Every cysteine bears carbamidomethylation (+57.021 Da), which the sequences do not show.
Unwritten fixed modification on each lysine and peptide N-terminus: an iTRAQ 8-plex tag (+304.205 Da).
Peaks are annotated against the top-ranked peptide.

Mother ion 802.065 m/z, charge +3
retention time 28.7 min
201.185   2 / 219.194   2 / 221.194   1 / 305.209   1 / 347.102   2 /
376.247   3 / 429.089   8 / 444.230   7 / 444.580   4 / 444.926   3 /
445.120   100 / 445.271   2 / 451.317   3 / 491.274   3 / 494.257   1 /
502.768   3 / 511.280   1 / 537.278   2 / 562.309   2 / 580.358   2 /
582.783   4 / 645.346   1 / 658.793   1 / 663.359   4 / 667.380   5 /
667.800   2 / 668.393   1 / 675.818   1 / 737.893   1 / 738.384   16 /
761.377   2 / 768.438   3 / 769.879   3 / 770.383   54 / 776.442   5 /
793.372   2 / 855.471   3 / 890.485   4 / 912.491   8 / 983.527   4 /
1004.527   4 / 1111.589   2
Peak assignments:
451.317,y1 +K
580.358,y2 +E
768.438,y4 +TS
855.471,y5 +S
912.491,y6 +G
983.527,y7 +A
1111.589,y9 +GA
376.247,b1 +A
491.274,b2 +D
562.309,b3 +A
663.359,b4 +T
776.442,b5 +L
890.485,b6 +N
1004.527,b7 +N
645.346,b4-H2O
305.209,intact tag
Peptide: ADATLNNCEGAAGSTSEK
Confidence: secure, 99%
Backbone bonds with an ion: 14 of 17 | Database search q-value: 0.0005 | Protein match: AN1-type zinc finger protein 5 (Zfand5, B5DF11) | Residues: 69-86 | Neutral mass: 2403.173 Da

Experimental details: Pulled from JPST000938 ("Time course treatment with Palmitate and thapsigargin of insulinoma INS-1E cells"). The sample was taken from Rattus rattus. Sample conditions: material: INS-1E insulinoma cells; strain: INS-1E. Peptides were generated by digestion with trypsin. Mass spectrometer: LTQ Orbitrap Velos. Fragmentation method: HCD.